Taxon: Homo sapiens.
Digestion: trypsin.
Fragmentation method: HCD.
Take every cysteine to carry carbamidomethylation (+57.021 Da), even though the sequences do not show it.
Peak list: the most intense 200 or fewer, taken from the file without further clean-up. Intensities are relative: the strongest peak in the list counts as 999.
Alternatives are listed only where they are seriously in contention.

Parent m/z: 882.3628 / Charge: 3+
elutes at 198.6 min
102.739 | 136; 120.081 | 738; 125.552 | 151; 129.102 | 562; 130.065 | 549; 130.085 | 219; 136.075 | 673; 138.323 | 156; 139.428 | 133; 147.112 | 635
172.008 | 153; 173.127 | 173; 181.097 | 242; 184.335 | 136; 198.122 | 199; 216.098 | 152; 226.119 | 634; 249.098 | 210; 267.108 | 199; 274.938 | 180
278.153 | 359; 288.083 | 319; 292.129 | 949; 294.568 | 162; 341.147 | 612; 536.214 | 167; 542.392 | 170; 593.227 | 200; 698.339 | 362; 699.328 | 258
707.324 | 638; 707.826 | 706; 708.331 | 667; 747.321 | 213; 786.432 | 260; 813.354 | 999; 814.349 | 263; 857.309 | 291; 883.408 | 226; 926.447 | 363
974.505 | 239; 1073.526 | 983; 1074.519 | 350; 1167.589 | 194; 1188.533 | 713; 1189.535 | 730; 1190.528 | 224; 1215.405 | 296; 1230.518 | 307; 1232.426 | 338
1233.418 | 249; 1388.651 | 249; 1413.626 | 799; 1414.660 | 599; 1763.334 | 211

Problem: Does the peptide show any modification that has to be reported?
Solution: Yes. What should be reported: oxidation on M8.

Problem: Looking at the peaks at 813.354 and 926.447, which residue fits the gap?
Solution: Between the peaks lies a gap of 113.093, matching leucine or isoleucine (L/I), for which the residue mass is 113.084.

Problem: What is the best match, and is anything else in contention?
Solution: EHQESMDM[Oxidation]NNPQDFIDCFLMK (strong, 95%)

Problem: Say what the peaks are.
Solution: imm. F = 120.081, y1-18 = 129.102, y1-17 = 130.085, y1 = 147.112, internal PQ-28 = 198.122, internal PQ = 226.119, b2-18 = 249.098, b2 = 267.108, y2 = 278.153, internal PQD = 341.147, internal FIDC = 536.214, b5-18 = 593.227, y5 = 698.339, y11^2+ = 707.324, y11^2+ M+1 = 707.826, y11^2+ M+2 = 708.331, y6 = 813.354, b7 = 857.309, y7 = 926.447, y8 = 1073.526, y9 = 1188.533, y9 M+1 = 1189.535, y9 M+2 = 1190.528, b10-17 = 1215.405, b10 = 1232.426, y11 = 1413.626

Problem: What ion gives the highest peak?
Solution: The ion y6 gives the peak at m/z 813.354; it corresponds to the last 6 residues (DCFLMK), charge 1+.

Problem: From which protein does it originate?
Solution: Cytochrome P450 2C9 (CYP2C9, P11712), residues 250 to 270.

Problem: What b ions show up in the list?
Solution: b2, b7 and b10.

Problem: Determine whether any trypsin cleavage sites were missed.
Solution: None were missed.